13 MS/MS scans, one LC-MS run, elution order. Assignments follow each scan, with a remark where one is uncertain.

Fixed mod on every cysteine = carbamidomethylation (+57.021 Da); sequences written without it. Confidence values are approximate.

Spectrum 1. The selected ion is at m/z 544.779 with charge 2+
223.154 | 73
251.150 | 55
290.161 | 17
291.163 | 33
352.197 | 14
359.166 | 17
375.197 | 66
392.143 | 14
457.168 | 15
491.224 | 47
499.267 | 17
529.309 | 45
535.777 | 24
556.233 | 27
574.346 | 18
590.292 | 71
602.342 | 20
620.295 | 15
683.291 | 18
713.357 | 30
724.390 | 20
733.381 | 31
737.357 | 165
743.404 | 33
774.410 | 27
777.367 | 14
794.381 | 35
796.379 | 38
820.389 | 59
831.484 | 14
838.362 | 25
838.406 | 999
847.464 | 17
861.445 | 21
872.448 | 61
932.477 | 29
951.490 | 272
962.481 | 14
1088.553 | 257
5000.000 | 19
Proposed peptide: HITFVDNSR (99%)
Residues whose order the peaks leave open: N7-R9
Marked peaks: y(7) = 838.41, y(8) = 951.49, p = 1088.55, y(6) = 737.36, a(2) = 223.15, y(5) = 590.29, y(7)-H2O = 820.39, b(2) = 251.15, y(4) = 491.22, b(6) = 713.36, p-H2O(2+) = 535.78, b(4) = 499.27, y(3)-NH3 = 359.17, b(3) = 352.20

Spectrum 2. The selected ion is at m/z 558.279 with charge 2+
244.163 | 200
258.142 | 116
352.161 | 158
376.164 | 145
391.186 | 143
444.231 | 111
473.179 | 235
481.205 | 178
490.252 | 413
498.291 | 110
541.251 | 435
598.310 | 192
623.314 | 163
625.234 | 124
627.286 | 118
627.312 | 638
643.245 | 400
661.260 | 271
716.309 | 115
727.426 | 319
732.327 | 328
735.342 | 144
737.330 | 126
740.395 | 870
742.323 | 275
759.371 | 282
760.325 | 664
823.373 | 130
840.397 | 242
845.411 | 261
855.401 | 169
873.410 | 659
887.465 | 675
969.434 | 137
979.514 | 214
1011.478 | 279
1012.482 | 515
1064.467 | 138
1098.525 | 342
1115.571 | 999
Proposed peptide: NNFLHVDEK (99%)
Residues whose order the peaks leave open: none
Marked peaks: y(6) = 740.40, y(7) = 887.47, y(5) = 627.31, y(4) = 490.25, b(7) = 840.40, internal-HVDE = 481.21, internal-HVD = 352.16, b(3) = 376.16, y(3) = 391.19, b(8) = 969.43, b(7)-NH3 = 823.37, y(2)-H2O = 258.14, y(7)(2+) = 444.23

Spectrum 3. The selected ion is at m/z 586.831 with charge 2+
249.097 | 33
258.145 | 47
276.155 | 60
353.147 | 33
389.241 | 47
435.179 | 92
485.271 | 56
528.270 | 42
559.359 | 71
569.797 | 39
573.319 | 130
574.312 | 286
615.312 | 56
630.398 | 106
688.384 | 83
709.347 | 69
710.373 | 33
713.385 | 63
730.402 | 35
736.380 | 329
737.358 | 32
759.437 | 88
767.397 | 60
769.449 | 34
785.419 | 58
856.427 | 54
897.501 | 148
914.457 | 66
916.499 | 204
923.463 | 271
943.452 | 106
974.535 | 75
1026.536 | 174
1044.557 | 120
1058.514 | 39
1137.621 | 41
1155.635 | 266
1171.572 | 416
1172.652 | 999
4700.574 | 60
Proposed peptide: KQDLIDAIEK (99%)
Residues whose order the peaks leave open: D3-L4, I5-D6
Marked peaks: p = 1172.65, y(8) = 916.50, b(9) = 1026.54, b(8) = 897.50, y(9) = 1044.56, y(6) = 688.38, b(6) = 713.39, y(2) = 276.16, b(7)-NH3 = 767.40, b(4) = 485.27, y(3) = 389.24, y(2)-H2O = 258.15

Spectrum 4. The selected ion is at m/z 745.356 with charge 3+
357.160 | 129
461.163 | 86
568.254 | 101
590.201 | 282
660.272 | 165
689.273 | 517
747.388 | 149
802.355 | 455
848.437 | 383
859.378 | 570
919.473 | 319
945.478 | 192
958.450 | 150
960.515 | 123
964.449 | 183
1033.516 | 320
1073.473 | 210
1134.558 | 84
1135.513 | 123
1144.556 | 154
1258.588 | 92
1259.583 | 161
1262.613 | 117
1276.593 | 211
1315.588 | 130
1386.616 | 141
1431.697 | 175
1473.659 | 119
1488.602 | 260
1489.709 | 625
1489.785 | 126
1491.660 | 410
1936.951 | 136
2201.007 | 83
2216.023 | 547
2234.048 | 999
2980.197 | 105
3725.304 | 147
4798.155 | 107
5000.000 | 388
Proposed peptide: CHYEVLGVDQNATEDDLKK (99%)
Residues whose order the peaks leave open: C1-H2, E14-K19
Marked peaks: p = 2234.05, b(7) = 859.38, b(5) = 689.27, b(6) = 802.36, y(7) = 848.44, y(9) = 1033.52, y(8) = 919.47, b(4) = 590.20, y(11) = 1276.59, b(9) = 1073.47, y(11)-NH3 = 1259.58, y(10)-NH3 = 1144.56, b(8) = 958.45, y(6) = 747.39, b(12) = 1386.62, y(17) = 1936.95, b(11) = 1315.59, y(11)-H2O = 1258.59, b(3) = 461.16

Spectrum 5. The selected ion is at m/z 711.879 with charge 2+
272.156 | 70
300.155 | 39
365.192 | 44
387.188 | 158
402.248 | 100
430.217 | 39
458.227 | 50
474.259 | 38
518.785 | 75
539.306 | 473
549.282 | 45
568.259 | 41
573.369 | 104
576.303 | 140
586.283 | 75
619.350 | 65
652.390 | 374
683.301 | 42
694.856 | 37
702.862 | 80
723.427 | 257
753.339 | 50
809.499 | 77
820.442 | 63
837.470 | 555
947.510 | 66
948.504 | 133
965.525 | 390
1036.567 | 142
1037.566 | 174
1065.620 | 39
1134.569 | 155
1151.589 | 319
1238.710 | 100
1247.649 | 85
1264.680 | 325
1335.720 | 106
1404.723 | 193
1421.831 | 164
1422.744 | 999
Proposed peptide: SALDAQNALHNLR (99%)
Residues whose order the peaks leave open: N11-R13
Marked peaks: p = 1422.74, y(7) = 837.47, y(4) = 539.31, y(8) = 965.53, y(5) = 652.39, y(11) = 1264.68, y(10) = 1151.59, y(6) = 723.43, y(9) iso1 = 1037.57, b(4) = 387.19, y(10)-NH3 = 1134.57, y(9) = 1036.57, y(10)(2+) = 576.30, y(8)-NH3 = 948.50, y(12) = 1335.72, y(3) = 402.25, y(11)-NH3 = 1247.65, p-H2O(2+) = 702.86, y(9)(2+) = 518.79, b(6) = 586.28, b(3) = 272.16, y(7)-NH3 = 820.44, b(5) = 458.23, internal-LHN = 365.19, b(7)-NH3 = 683.30, internal-ALD = 300.16

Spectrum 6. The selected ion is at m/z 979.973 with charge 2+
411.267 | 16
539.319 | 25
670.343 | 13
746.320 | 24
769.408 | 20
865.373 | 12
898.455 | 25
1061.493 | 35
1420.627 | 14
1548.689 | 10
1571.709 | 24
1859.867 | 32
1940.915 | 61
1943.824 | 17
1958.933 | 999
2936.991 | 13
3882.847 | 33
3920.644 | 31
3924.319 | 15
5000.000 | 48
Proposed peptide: VPTIQTEEPVYEDEGPR (90%)
Residues whose order the peaks leave open: P2-I4, T6-E7, P9-V10, Y11-R17
Marked peaks: p = 1958.93, y(9) = 1061.49, y(16) = 1859.87, b(8) = 898.46, b(5) = 539.32, b(7) = 769.41, b(4) = 411.27, y(12) = 1420.63, y(7) = 865.37, y(13) = 1548.69

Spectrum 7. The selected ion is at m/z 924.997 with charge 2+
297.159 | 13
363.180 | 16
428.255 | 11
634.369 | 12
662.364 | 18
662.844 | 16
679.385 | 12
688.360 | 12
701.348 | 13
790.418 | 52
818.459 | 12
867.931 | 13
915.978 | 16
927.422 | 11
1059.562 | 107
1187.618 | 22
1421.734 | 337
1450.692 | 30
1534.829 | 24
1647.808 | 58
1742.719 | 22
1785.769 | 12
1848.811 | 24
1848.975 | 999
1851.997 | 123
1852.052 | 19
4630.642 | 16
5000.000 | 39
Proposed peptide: GGSIIPHQPSAMNTVLAR (90%)
Residues whose order the peaks leave open: G1-I4, P9-R18
Marked peaks: p = 1848.98, y(13) = 1421.73, y(10) = 1059.56, b(8) = 790.42, y(14) = 1534.83, y(11) = 1187.62, b(7) = 662.36, p-H2O(2+) = 915.98, internal-PHQ = 363.18, y(12)(2+) = 662.84, b(4)-H2O = 297.16, a(7) = 634.37, b(5) = 428.26

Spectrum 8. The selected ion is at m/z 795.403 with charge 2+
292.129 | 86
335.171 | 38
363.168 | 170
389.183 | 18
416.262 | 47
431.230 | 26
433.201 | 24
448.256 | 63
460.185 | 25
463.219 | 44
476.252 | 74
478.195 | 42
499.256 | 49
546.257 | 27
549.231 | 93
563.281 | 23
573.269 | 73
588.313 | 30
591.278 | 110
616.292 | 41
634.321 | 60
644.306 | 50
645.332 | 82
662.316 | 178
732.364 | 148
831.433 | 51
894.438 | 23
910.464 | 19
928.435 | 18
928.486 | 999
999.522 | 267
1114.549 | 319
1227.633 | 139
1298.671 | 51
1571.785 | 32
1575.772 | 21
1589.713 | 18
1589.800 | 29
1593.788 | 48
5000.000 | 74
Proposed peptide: GAYALDAPVSGGDIGAR (98%)
Residues whose order the peaks leave open: G1-Y3, G12-D13, I14-R17
Marked peaks: y(10) = 928.49, y(12) = 1114.55, y(11) = 999.52, b(7) = 662.32, b(4) = 363.17, y(8) = 732.36, y(13) = 1227.63, b(6) = 591.28, b(3) = 292.13, y(7) = 645.33, b(5) = 476.25, b(6)-H2O = 573.27, a(5) = 448.26, a(7) = 634.32, y(9) = 831.43, y(14) = 1298.67, b(7)-H2O = 644.31, y(4) = 416.26, internal-YALD = 463.22, a(4) = 335.17, y(6) = 588.31, p = 1589.80, a(6) = 563.28

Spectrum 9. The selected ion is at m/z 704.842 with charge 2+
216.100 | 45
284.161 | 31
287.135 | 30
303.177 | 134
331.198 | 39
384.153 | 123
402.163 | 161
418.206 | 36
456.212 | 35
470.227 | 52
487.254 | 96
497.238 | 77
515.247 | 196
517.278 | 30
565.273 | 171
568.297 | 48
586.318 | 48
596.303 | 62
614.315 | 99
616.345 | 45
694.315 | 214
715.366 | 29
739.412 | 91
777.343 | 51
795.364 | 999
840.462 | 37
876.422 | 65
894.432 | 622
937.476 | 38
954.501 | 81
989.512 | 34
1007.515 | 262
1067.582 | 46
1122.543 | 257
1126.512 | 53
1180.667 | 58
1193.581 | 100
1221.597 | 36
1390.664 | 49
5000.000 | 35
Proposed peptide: SGAADLVTEFDQR (99%)
Residues whose order the peaks leave open: S1-A3, Q12-R13
Marked peaks: y(6) = 795.36, y(7) = 894.43, y(8) = 1007.52, y(9) = 1122.54, y(5) = 694.32, b(6) = 515.25, y(4) = 565.27, b(5) = 402.16, y(2) = 303.18, b(5)-H2O = 384.15, y(10) = 1193.58, b(7) = 614.32, a(6) = 487.25, b(6)-H2O = 497.24, y(7)-H2O = 876.42, b(7)-H2O = 596.30, a(7) = 586.32, b(3) = 216.10, y(3) = 418.21, y(8)-H2O = 989.51, b(4) = 287.14, b(8) = 715.37
Looks chimeric with: LIIINTPNNPIGK/2 at m/z 703.92, with y(7) = 739.41, y(8) = 840.46, y(9) = 954.50, y(10) = 1067.58, y(11) = 1180.67

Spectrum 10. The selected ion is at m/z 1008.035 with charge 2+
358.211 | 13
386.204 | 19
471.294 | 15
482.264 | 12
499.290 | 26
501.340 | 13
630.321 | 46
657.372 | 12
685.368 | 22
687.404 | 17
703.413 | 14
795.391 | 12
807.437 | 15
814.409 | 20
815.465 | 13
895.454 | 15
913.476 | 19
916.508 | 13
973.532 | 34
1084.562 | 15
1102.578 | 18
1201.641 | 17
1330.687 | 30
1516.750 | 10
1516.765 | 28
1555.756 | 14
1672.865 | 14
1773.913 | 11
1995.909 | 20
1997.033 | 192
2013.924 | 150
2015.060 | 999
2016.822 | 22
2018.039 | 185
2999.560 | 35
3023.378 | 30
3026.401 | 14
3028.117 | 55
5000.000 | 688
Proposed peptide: GVGIETLHYLNDGLWTVK (60%)
Marked peaks: p = 2015.06, b(8) = 807.44, y(6) = 703.41

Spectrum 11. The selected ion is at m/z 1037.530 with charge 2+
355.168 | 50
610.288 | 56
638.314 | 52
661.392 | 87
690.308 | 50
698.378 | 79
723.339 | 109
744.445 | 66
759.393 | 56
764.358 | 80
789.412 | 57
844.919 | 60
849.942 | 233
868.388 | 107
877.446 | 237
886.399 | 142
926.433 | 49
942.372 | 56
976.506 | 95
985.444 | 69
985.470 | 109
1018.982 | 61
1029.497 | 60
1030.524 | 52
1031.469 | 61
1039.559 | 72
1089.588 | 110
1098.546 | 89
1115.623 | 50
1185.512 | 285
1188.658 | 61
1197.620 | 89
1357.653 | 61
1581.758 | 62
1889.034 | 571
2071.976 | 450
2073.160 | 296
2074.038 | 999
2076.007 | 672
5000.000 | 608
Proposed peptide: FLDPYSYVLVIDAGSTGTR (65%); FLDPYSYVLVLDAGSTGTR (25%)
Mass alone cannot separate the I and L versions.
Marked peaks, taking the likeliest candidate: y(9) = 877.45, y(16)(2+) = 849.94, b(7) = 886.40, y(11) = 1089.59, b(6) = 723.34, b(8) = 985.47, b(7)-H2O = 868.39, y(10) = 976.51, b(9) = 1098.55, b(10) = 1197.62, y(8) = 764.36, y(12) = 1188.66, internal-PYSYV = 610.29

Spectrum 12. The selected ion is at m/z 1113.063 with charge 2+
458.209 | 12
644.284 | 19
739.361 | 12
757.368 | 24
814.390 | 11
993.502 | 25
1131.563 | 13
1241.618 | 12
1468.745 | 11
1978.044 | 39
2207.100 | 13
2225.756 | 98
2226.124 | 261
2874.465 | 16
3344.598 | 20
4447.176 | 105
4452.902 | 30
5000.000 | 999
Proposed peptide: SCPIWLGGLFTPEAYVTASR (90%)
Residues whose order the peaks leave open: S1-C2, P3-I4, G8-L9, P12-R20
Marked peaks: y(18) = 1978.04, y(9) = 993.50, b(6) = 757.37, b(5) = 644.28, b(10) = 1131.56, b(6)-H2O = 739.36, y(11) = 1241.62, b(4) = 458.21, b(7) = 814.39, y(14) = 1468.75

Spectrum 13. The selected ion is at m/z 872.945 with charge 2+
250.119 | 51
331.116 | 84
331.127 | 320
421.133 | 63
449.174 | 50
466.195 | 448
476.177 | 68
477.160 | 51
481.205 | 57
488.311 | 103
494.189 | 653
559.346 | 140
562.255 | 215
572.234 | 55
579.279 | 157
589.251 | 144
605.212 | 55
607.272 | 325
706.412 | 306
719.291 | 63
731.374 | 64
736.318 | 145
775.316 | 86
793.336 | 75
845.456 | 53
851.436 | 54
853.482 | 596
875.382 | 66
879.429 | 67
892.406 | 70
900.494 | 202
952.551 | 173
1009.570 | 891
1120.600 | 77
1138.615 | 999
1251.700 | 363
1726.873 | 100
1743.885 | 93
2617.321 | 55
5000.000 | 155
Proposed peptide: TDNYIEGVFFADLLK (99%)
Residues whose order the peaks leave open: T1-N3, D12-K15
Marked peaks: y(10) = 1138.62, y(9) = 1009.57, b(4) = 494.19, y(7) = 853.48, a(4) = 466.20, y(11) = 1251.70, b(5) = 607.27, b(3) = 331.13, y(6) = 706.41, y(8) = 952.55, a(5) = 579.28, b(6) = 736.32, y(5) = 559.35, y(4) = 488.31, y(10)-H2O = 1120.60, b(7) = 793.34, b(8) = 892.41, b(4)-H2O = 476.18, b(8)-NH3 = 875.38, b(6)-NH3 = 719.29, internal-FFAD = 481.21, b(4)-NH3 = 477.16

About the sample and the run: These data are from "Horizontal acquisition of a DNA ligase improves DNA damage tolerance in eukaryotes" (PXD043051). The sample comes from Adineta vaga. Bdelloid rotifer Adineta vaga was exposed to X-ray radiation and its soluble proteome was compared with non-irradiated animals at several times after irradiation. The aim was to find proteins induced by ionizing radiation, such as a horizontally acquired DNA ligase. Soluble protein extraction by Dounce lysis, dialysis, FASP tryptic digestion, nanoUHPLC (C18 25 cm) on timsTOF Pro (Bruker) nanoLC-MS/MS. Sample conditions: material: whole animal soluble protein extract. Digest: trypsin. Data were collected on timsTOF Pro.